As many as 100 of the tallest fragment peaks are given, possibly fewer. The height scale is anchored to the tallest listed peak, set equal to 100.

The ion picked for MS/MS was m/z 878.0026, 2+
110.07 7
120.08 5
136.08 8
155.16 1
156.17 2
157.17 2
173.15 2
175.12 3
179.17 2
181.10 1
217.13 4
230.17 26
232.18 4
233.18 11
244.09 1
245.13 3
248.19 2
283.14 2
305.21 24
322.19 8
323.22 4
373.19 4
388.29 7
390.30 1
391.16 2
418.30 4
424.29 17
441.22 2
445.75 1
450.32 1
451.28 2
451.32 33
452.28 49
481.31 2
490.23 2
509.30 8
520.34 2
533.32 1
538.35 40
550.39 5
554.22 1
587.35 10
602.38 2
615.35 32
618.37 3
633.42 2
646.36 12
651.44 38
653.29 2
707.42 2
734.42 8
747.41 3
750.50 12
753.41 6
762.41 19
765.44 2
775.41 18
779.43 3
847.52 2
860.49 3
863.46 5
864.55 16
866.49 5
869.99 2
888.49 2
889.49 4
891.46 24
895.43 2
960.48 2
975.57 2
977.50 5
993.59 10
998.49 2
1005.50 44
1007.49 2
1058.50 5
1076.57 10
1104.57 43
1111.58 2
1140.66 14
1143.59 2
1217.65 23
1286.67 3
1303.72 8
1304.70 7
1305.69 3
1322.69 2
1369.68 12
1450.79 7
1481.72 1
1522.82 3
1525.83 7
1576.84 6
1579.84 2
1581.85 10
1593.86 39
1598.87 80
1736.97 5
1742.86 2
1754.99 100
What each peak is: {"120.08": "immonium F", "136.08": "immonium Y", "244.09": "int EN", "305.21": "intact tag", "391.16": "int FEN", "424.29": "a1", "451.32": "y1", "452.28": "b1", "490.23": "int FENV", "520.34": "y2-H2O", "538.35": "y2", "554.22": "int YFEN", "587.35": "a2", "615.35": "b2", "633.42": "y3-H2O", "651.44": "y3", "734.42": "a3", "750.50": "y4", "762.41": "b3", "847.52": "y5-NH3", "863.46": "a4", "864.55": "y5", "891.46": "b4", "975.57": "y6-H2O", "977.50": "a5", "993.59": "y6", "1005.50": "b5", "1076.57": "a6", "1104.57": "b6", "1140.66": "y7", "1217.65": "b7", "1286.67": "b8-H2O", "1303.72": "y8", "1754.99": "p"}
Suggested sequence: [+304.2071]-FYFENVLSK[+304.2071], confident
Modifications: a TMTpro tag on the N-terminus and a TMTpro tag on K9
Molecular formula: C72[13C]14H129N13[15N]4O21
Protein: calcium/calmodulin-dependent protein kinase (LOC103063596, A0A9F5IYR6)
Neutral mass: 1753.991 Da
Stretches of unproven order: none

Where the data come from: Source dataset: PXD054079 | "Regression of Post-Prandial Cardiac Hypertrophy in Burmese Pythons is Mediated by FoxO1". Sample species: Python bivittatus. Digestion of the proteins employed trypsin. The spectra were recorded on Q Exactive HF-X. Fragment peaks have been charge-reduced to 1+ wherever their charge could be determined.